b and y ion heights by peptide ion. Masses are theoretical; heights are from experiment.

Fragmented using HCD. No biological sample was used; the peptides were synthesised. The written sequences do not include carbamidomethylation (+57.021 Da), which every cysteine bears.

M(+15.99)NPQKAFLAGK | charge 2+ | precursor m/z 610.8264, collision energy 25
959.567 | 100 (y9);
262.086 | 75 (b2);
480.287 | 74 (y9^2);
204.134 | 49 (y2);
275.171 | 36 (y3);
606.361 | 27 (y6);
1017.519 | 20 (b9);
388.255 | 15 (y4);
147.113 | 14 (y1);
946.482 | 14 (b8);
535.324 | 13 (y5);
734.456 | 12 (y7);
537.309 | 8 (y10^2);
833.397 | 8 (b7);
1074.540 | 8 (b10);
686.329 | 6 (b6);
487.197 | 5 (b4);
359.138 | 4 (b3);
862.515 | 4 (y8);
473.744 | 3 (b8^2);
509.263 | 3 (b9^2);
615.292 | 3 (b5);
1073.610 | 3 (y10);
537.774 | 2 (b10^2)

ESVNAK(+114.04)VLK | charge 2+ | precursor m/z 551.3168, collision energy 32
786.483 | 100 (y6);
672.440 | 57 (y5);
601.403 | 38 (y4);
147.113 | 37 (y1);
359.265 | 26 (y3);
885.552 | 26 (y7);
260.197 | 24 (y2);
217.082 | 17 (b2);
443.279 | 8 (y7^2);
972.584 | 7 (y8);
393.745 | 5 (y6^2);
486.795 | 3 (y8^2);
316.150 | 2 (b3);
336.724 | 2 (y5^2);
430.193 | 2 (b4);
501.230 | 2 (b5);
743.368 | 2 (b6);
842.437 | 2 (b7);
955.521 | 2 (b8)

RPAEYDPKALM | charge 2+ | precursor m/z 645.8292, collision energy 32
732.331 | 100 (b6);
514.762 | 23 (b9^2);
559.327 | 15 (y5);
829.384 | 8 (b7);
571.304 | 7 (b10^2);
957.479 | 7 (b8);
263.142 | 4 (y2);
479.243 | 4 (b8^2);
1028.516 | 4 (b9);
150.058 | 3 (y1);
454.241 | 3 (b4);
617.304 | 3 (b5);
462.274 | 2 (y4);
415.196 | 1 (b7^2)

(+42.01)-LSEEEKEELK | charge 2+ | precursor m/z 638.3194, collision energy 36
147.113 | 100 (y1);
260.197 | 86 (y2);
560.772 | 78 (y9^2);
904.462 | 68 (y7);
1120.537 | 68 (y9);
518.282 | 56 (y4);
646.377 | 53 (y5);
243.134 | 50 (b2);
775.420 | 49 (y6);
372.177 | 28 (b3);
887.399 | 27 (b7);
1033.505 | 27 (y8);
1016.442 | 26 (b8);
389.239 | 23 (y3);
517.256 | 16 (y8^2);
501.219 | 15 (b4);
758.357 | 13 (b6);
452.735 | 10 (y7^2);
630.262 | 6 (b5);
1129.526 | 2 (b9)

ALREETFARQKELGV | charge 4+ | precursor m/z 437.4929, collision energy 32
559.309 | 100 (y14^3);
521.614 | 64 (y13^3);
524.301 | 42 (y9^2);
175.108 | 36 (y2);
574.825 | 34 (y10^2);
599.315 | 22 (b5);
450.767 | 21 (y8^2);
118.086 | 19 (y1);
543.962 | 17 (b14^3);
470.272 | 11 (b4);
288.192 | 9 (y3);
673.388 | 9 (y6);
341.230 | 8 (b3);
700.362 | 8 (b6);
185.128 | 7 (b2);
639.346 | 7 (y11^2);
665.865 | 5 (b11^2);
730.386 | 4 (b12^2);
300.161 | 3 (b5^2);
487.260 | 3 (b12^3);
235.640 | 2 (b4^2);
417.234 | 2 (y4);
524.955 | 2 (b13^3);
537.788 | 2 (b9^2);
601.817 | 2 (b10^2);
703.867 | 2 (y12^2);
900.526 | 2 (y8);
350.685 | 1 (b6^2);
469.581 | 1 (y12^3)

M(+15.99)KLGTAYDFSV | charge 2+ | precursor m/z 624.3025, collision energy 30
205.118 | 100 (y2);
896.418 | 54 (b8);
448.713 | 42 (b8^2);
118.086 | 19 (y1);
276.138 | 17 (b2);
1043.487 | 17 (b9);
618.328 | 16 (b6);
389.222 | 13 (b3);
781.391 | 13 (b7);
565.763 | 10 (b10^2);
352.187 | 9 (y3);
522.247 | 5 (b9^2);
547.291 | 5 (b5);
446.243 | 4 (b4);
1130.519 | 4 (b10);
802.362 | 3 (y7);
391.199 | 2 (b7^2);
630.277 | 1 (y5);
972.467 | 1 (y9)

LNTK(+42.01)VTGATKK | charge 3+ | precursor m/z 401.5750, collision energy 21
545.317 | 100 (y10^2);
488.295 | 82 (y9^2);
504.314 | 34 (y5);
605.362 | 31 (y6);
303.184 | 18 (y6^2);
228.134 | 16 (b2);
499.287 | 14 (b4);
704.430 | 11 (y7);
437.771 | 9 (y8^2);
350.205 | 7 (b6^2);
598.356 | 7 (b5);
252.661 | 6 (y5^2);
376.255 | 5 (y3);
447.293 | 5 (y4);
147.113 | 4 (y1);
352.719 | 4 (y7^2);
250.147 | 2 (b4^2);
329.182 | 2 (b3);
528.806 | 2 (b10^2);
874.536 | 2 (y8);
224.150 | 1 (y4^2);
275.208 | 1 (y2)

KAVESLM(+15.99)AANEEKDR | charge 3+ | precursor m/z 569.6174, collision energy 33
790.369 | 100 (y6);
175.119 | 76 (y1);
388.205 | 51 (b7^2);
628.366 | 51 (b6);
932.443 | 43 (y8);
547.283 | 37 (y4);
861.406 | 37 (y7);
676.326 | 35 (y5);
754.357 | 33 (y13^2);
418.241 | 29 (y3);
789.875 | 29 (y14^2);
704.822 | 24 (y12^2);
640.301 | 22 (y11^2);
846.439 | 20 (b8);
200.139 | 18 (b2);
540.243 | 18 (y9^2);
775.402 | 18 (b7);
290.146 | 14 (y2);
395.688 | 14 (y6^2);
515.282 | 14 (b5);
466.725 | 12 (y8^2);
299.208 | 10 (b3);
423.723 | 10 (b8^2);
431.207 | 10 (y7^2);
1079.479 | 10 (y9);
338.667 | 6 (y5^2);
428.250 | 6 (b4);
596.785 | 6 (y10^2);
314.687 | 4 (b6^2)

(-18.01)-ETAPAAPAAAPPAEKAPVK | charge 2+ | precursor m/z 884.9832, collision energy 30
452.214 | 100 (b5);
1246.715 | 91 (y13);
936.551 | 81 (y9);
381.177 | 50 (b4);
523.251 | 38 (b6);
623.861 | 37 (y13^2);
1007.588 | 17 (y10);
743.425 | 13 (y16^2);
1078.625 | 12 (y11);
659.380 | 8 (y14^2);
343.234 | 7 (y3);
468.779 | 7 (y9^2);
1317.753 | 7 (y14);
839.499 | 6 (y8);
1149.663 | 6 (y12);
414.271 | 4 (y4);
542.366 | 4 (y5);
147.113 | 2 (y1);
620.304 | 2 (b7);
671.409 | 2 (y6);
691.341 | 2 (b8);
762.378 | 2 (b9);
539.816 | 1 (y11^2);
575.335 | 1 (y12^2);
778.943 | 1 (y17^2);
1388.790 | 1 (y15);
1426.733 | 1 (b16)

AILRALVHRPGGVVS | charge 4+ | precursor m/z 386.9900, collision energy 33
621.383 | 100 (b12^2);
106.050 | 38 (y1);
670.917 | 16 (b13^2);
515.835 | 11 (b9^2);
414.591 | 6 (b12^3);
185.128 | 5 (b2);
638.435 | 5 (b6);
737.503 | 5 (b7);
592.872 | 4 (b11^2);
454.314 | 3 (b4);
205.118 | 2 (y2);
525.351 | 2 (b5);
874.562 | 2 (b8);
395.584 | 1 (b11^3)

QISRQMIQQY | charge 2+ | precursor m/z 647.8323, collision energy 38
182.081 | 100 (y1);
857.466 | 56 (b7);
744.382 | 48 (b6);
985.525 | 47 (b8);
613.342 | 31 (b5);
1053.515 | 29 (y8);
485.283 | 25 (b4);
242.150 | 24 (b2);
310.140 | 16 (y2)

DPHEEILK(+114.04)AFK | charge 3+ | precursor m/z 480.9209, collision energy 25
607.356 | 100 (y4);
721.315 | 68 (b6);
365.218 | 44 (y3);
720.440 | 43 (y5);
608.231 | 41 (b5);
294.181 | 33 (y2);
614.838 | 26 (y9^2);
360.724 | 23 (y5^2);
834.399 | 19 (b7);
147.113 | 18 (y1);
304.182 | 10 (y4^2);
538.772 | 9 (b8^2);
213.087 | 7 (b2);
304.619 | 5 (b5^2);
574.291 | 5 (b9^2);
417.266 | 4 (y6^2);
350.146 | 3 (b3);
361.161 | 3 (b6^2);
417.703 | 3 (b7^2);
479.188 | 3 (b4);
647.825 | 3 (b10^2);
833.524 | 2 (y6)